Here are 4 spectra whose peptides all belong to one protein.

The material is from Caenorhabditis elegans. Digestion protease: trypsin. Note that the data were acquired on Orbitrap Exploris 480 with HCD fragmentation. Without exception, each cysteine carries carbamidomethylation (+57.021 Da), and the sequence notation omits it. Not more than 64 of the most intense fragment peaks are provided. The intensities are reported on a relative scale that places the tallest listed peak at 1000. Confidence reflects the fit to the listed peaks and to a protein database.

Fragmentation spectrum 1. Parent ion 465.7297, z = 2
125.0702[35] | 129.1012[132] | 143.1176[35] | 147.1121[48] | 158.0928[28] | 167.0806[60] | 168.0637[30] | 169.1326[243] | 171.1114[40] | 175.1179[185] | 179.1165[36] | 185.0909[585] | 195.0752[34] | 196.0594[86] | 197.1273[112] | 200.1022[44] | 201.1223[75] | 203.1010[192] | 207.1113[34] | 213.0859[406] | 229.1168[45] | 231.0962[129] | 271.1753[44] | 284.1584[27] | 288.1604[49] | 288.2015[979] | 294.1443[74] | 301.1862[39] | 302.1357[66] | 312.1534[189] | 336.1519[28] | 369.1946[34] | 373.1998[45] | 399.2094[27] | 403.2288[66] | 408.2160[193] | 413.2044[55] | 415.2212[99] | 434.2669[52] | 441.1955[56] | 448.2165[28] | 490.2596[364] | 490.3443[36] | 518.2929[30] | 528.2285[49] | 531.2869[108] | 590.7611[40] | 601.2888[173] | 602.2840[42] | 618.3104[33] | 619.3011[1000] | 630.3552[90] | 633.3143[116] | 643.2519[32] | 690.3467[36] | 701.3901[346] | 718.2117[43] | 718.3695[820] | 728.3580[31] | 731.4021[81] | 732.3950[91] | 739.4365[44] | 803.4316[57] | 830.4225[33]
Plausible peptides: {"DPVESDLR": "almost certain, 99%"}
Labelled peaks: {"158.0928": "y1-NH3", "169.1326": "int(PV-CO)", "175.1179": "y1", "185.0909": "a2", "195.0752": "b2-H2O", "197.1273": "int(PV)", "201.1223": "int(VE-CO)", "213.0859": "b2", "229.1168": "int(VE)", "271.1753": "y2-NH3", "284.1584": "a3", "288.2015": "y2", "294.1443": "b3-H2O", "312.1534": "b3", "399.2094": "y7-H2O++", "403.2288": "y3", "408.2160": "y7++", "413.2044": "a4", "441.1955": "b4", "490.2596": "y4", "528.2285": "b5", "601.2888": "y5-H2O", "619.3011": "y5", "643.2519": "b6", "718.3695": "y6"}

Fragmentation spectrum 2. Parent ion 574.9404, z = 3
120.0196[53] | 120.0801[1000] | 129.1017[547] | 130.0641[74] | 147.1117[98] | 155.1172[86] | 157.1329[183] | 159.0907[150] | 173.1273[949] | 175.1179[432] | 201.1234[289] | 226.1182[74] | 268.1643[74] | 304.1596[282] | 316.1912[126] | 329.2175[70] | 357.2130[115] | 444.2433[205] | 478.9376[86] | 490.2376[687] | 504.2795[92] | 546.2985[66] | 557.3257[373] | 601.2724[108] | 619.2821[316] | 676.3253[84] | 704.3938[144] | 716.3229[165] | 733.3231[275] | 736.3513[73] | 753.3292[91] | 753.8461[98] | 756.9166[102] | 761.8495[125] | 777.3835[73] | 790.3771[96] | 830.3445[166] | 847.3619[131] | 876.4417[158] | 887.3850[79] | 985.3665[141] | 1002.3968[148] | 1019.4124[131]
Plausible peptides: {"SLKDLFGDNNEWER": "almost certain, 99%"}
Labelled peaks: {"120.0801": "imm(F)", "159.0907": "imm(W)", "173.1273": "a2", "175.1179": "y1", "201.1234": "b2", "304.1596": "y2", "329.2175": "b3", "357.2130": "int(LKD)", "444.2433": "b4", "490.2376": "y3", "504.2795": "int(KDLF)", "557.3257": "b5", "601.2724": "y4-H2O", "619.2821": "y4", "704.3938": "b6", "733.3231": "y5", "753.3292": "y12-NH3++", "761.8495": "y12++", "830.3445": "y6-NH3", "847.3619": "y6", "876.4417": "b8", "1019.4124": "y8"}

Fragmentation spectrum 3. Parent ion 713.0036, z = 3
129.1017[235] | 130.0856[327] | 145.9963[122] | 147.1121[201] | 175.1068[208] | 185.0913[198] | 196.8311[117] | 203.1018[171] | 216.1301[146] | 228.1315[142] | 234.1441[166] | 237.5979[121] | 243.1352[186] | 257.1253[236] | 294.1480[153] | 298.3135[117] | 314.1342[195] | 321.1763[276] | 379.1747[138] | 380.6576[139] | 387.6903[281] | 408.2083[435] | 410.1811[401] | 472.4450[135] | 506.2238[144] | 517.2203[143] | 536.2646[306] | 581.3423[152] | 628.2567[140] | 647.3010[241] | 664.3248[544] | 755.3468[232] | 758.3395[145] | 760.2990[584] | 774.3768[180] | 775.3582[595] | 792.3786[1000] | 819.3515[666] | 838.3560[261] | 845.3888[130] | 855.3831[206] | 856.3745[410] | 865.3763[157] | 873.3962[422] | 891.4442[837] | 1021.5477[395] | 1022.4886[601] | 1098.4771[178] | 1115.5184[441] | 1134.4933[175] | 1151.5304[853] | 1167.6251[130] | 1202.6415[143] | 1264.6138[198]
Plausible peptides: {"TTEANQDIIEMVQQQSSSK": "highly likely, 90%"}
Labelled peaks: {"129.1017": "y1-H2O", "130.0856": "y1-NH3", "147.1121": "y1", "175.1068": "a2", "185.0913": "b2-H2O", "203.1018": "b2", "216.1301": "y2-H2O", "228.1315": "int(VQ)", "234.1441": "y2", "243.1352": "int(IE)", "257.1253": "int(QQ)", "314.1342": "b3-H2O", "321.1763": "y3", "387.6903": "y7-H2O++", "408.2083": "y4", "517.2203": "b5", "536.2646": "y5", "628.2567": "b6-NH3", "647.3010": "y6-NH3", "664.3248": "y6", "760.2990": "b7", "774.3768": "y7-H2O", "775.3582": "y7-NH3", "792.3786": "y7", "855.3831": "b8-H2O", "856.3745": "b8-NH3", "873.3962": "b8", "891.4442": "y8", "1022.4886": "y9", "1098.4771": "b10-NH3", "1115.5184": "b10", "1134.4933": "y10-NH3", "1151.5304": "y10", "1264.6138": "y11"}

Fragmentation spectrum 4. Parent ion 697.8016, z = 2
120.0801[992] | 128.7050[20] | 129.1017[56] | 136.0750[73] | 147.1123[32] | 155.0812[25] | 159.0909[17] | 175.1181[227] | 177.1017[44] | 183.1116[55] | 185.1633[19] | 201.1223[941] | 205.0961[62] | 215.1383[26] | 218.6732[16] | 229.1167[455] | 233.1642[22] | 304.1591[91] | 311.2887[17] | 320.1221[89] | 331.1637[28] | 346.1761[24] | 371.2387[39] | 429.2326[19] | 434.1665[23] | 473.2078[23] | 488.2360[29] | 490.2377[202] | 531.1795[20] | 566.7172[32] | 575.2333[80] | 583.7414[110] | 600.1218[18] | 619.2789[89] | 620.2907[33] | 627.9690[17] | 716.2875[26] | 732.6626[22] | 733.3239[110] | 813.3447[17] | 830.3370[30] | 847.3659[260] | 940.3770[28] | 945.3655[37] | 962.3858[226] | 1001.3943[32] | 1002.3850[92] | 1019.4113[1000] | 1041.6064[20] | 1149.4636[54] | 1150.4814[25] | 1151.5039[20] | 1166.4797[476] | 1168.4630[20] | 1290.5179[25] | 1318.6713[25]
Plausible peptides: {"DLFGDNNEWER": "almost certain, 99%"}
Labelled peaks: {"120.0801": "imm(F)", "159.0909": "imm(W)", "175.1181": "y1", "177.1017": "int(FG-CO)", "201.1223": "a2", "205.0961": "int(FG)", "229.1167": "b2", "304.1591": "y2", "320.1221": "int(FGD)", "434.1665": "int(FGDN)", "473.2078": "y3-NH3", "490.2377": "y3", "575.2333": "y9-NH3++", "583.7414": "y9++", "619.2789": "y4", "733.3239": "y5", "830.3370": "y6-NH3", "847.3659": "y6", "945.3655": "y7-NH3", "962.3858": "y7", "1001.3943": "y8-H2O", "1002.3850": "y8-NH3", "1019.4113": "y8", "1166.4797": "y9"}

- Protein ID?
  HTH OST-type domain-containing protein (lotr-1, A5Z2T6).

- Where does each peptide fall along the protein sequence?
  TTEANQDIIEMVQQQSSSK (112-130), DPVESDLR (501-508), SLKDLFGDNNEWER (826-839), DLFGDNNEWER (829-839).

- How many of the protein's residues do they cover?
  5% of the protein: 41 of 855 residues.